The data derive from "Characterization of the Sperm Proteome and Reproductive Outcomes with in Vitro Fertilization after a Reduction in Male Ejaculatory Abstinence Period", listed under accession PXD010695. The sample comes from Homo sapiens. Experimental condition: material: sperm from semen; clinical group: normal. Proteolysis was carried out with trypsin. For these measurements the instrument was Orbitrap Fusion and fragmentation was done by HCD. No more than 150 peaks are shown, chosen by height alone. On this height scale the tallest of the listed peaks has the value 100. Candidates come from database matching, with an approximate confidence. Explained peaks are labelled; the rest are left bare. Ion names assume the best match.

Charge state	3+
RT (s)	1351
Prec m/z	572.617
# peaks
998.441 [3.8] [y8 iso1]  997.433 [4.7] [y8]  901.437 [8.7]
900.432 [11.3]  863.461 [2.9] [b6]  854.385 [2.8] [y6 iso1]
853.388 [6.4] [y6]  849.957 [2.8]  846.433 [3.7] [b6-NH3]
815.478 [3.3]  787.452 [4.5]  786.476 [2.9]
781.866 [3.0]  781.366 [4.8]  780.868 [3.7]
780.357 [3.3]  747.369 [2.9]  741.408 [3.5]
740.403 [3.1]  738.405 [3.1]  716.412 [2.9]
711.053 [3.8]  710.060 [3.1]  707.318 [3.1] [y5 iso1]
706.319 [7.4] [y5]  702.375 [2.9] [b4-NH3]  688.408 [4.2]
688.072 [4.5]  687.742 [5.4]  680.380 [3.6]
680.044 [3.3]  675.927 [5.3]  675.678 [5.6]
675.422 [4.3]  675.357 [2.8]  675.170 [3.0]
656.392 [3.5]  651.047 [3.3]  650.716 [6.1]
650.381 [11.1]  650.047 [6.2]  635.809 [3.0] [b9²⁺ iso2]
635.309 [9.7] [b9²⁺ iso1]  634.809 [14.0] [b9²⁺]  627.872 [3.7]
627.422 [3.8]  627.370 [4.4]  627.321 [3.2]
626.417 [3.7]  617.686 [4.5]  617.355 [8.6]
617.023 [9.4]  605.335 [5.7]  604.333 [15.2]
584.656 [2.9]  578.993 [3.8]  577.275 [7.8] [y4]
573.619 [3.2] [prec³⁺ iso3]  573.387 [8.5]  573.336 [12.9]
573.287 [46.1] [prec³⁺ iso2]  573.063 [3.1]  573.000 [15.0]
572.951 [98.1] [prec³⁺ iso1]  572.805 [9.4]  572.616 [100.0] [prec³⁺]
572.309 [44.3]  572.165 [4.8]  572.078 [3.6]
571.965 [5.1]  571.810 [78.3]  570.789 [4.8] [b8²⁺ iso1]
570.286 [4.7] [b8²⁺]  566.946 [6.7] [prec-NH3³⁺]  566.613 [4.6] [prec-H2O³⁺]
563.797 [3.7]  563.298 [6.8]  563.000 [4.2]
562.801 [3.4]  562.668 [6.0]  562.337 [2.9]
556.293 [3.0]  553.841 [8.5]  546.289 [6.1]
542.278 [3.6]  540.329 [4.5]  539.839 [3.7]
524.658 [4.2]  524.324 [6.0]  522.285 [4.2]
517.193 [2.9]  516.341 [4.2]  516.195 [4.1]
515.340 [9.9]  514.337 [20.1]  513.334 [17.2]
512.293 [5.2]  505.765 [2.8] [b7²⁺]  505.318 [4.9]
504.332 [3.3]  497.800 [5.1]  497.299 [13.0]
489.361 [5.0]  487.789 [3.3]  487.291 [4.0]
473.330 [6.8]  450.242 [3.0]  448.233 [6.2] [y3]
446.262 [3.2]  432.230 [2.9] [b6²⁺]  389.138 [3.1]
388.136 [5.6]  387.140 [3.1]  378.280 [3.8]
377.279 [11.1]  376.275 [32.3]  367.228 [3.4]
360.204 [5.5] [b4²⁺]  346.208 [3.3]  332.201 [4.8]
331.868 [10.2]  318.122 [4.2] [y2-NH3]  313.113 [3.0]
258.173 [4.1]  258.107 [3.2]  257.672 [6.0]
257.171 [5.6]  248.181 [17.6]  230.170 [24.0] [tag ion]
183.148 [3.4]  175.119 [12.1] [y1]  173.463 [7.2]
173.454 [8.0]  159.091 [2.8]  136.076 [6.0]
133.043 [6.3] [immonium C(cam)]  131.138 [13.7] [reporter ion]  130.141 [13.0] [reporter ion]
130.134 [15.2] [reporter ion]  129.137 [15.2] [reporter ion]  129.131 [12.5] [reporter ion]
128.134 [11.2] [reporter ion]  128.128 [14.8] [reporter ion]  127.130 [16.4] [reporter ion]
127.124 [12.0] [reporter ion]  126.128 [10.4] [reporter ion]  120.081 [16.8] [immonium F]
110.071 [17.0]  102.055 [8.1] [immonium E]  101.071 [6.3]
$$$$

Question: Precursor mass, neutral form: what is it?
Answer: 1714.829 Da = 3 × (m/z − 1.00728).

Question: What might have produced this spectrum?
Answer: [+229.1629]-RGFEGSFEELC[+57.0215]R, probability 0.99

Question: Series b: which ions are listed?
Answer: b4, b6, b7, b8 and b9.

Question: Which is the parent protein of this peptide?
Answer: Long-chain-fatty-acid--CoA ligase 1 (ACSL1, P33121), residues 615 to 626.

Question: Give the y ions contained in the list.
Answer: y1, y3, y4, y5, y6 and y8.

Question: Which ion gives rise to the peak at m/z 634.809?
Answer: Peak m/z 634.809 -> b9²⁺: the first 9 residues (RGFEGSFEE), charge 2+.